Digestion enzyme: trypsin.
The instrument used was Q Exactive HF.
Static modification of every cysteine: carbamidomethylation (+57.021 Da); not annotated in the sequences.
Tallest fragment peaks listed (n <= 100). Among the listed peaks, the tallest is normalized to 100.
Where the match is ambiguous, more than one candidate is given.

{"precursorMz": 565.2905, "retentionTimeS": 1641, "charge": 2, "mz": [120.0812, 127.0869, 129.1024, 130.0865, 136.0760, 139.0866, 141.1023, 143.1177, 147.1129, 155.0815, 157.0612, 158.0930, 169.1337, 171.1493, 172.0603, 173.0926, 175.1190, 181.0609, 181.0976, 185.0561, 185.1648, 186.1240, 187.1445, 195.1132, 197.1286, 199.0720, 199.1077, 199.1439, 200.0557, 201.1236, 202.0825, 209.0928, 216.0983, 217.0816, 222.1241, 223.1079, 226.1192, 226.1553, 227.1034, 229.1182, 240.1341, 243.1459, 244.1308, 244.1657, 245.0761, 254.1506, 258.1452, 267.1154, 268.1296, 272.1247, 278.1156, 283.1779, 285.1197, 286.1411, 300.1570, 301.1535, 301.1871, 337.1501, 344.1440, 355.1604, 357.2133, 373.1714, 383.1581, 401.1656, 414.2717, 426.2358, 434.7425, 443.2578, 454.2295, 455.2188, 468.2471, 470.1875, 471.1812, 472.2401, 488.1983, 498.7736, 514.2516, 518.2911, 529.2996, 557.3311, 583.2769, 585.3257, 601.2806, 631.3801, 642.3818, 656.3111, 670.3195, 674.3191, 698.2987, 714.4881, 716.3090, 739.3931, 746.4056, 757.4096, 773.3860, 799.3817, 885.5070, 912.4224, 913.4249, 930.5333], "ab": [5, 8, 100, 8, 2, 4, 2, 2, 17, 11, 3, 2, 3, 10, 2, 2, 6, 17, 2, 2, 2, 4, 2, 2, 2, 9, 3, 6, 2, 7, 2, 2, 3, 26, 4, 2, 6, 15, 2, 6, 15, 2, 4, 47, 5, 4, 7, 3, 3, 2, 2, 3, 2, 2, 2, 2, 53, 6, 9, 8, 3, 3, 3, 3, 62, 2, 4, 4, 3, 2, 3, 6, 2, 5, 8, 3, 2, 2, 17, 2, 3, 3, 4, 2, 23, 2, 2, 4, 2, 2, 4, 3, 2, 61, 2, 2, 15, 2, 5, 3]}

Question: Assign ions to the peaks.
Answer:
* 147.11 = y1 +K
* 244.17 = y2 +P
* 301.19 = y3 +G
* 414.27 = y4 +L
* 529.30 = y5 +D
* 642.38 = y6 +L
* 757.41 = y7 +D
* 885.51 = y8 +K
* 443.26 = y8++
* 245.08 = b2 +DE
* 373.17 = b3 +K
* 488.20 = b4 +D
* 601.28 = b5 +L
* 716.31 = b6 +D
* 129.10 = y1-H2O
* 130.09 = y1-NH3
* 226.16 = y2-H2O
* 283.18 = y3-H2O
* 739.39 = y7-H2O
* 434.74 = y8-NH3++
* 498.77 = y9-H2O++
* 355.16 = b3-H2O
* 470.19 = b4-H2O
* 583.28 = b5-H2O
* 698.30 = b6-H2O
* 217.08 = a2
* 127.09 = int GP-CO
* 155.08 = int GP
* 201.12 = int DL-CO
* 229.12 = int DL
* 240.13 = int EK-H2O
* 244.13 = int KD
* 258.15 = int EK
* 286.14 = int DLG
* 344.14 = int DLD
* 357.21 = int KDL
* 472.24 = int KDLD

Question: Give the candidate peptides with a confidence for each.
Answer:
  DEKDLDLGPK	99%

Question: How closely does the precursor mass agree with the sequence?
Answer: Referenced to the computed m/z of 565.2904, the error is +0.2 ppm.

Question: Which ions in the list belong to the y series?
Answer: y1, y2, y3, y4, y5, y6, y7 and y8.

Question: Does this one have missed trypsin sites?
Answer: 1 found, after K3.